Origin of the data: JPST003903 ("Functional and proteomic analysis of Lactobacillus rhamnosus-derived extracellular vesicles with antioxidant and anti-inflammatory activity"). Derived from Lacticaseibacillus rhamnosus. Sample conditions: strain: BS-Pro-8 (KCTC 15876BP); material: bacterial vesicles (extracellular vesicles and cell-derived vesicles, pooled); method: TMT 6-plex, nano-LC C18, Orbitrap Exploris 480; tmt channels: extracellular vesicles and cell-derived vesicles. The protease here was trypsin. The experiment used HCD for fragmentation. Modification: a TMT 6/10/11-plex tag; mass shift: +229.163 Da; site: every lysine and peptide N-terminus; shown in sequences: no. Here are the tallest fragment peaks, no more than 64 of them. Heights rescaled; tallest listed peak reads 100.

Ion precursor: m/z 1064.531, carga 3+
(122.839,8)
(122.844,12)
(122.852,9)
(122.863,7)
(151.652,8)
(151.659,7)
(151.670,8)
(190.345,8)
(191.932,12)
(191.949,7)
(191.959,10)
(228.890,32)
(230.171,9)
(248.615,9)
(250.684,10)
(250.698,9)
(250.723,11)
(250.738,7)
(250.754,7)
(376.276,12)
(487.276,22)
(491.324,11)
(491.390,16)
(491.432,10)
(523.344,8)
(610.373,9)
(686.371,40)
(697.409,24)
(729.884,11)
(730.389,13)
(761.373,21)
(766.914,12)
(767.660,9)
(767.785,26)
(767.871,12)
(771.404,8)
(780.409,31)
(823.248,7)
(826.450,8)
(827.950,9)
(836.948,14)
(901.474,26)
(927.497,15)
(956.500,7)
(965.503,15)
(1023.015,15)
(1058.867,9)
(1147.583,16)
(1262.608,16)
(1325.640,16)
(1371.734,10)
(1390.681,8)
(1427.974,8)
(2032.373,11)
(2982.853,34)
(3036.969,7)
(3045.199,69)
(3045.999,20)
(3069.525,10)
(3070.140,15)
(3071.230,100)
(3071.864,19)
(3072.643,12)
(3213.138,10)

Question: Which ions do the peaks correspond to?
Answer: 686.371 = b8++, 780.409 = b10++, 901.474 = b12++, 697.409 = y4, 1147.583 = y8, 1262.608 = y9, 1023.015 = b14++, 927.497 = y6, 965.503 = b13++, 836.948 = b11++, 730.389 = b9++ M+1, 376.276 = y1, 729.884 = b9++, 1371.734 = b8, 827.950 = b11-H2O++, 610.373 = y3, 1058.867 = parent-NH3+++, 230.171 = tag ion, 1390.681 = y10, 771.404 = b10-H2O++, 826.450 = y5, 523.344 = y2, 956.500 = b13-H2O++

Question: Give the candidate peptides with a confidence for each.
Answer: KQYGSSFDSTLEQN(deam)GYTESSFK - 90%

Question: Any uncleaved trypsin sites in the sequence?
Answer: 1 missed, following K1.

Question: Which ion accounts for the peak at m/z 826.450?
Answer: Peak at m/z 826.450, assigned y5: the last 5 residues (ESSFK), charge 1+.

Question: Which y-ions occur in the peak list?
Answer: y1, y2, y3, y4, y5, y6, y8, y9 and y10.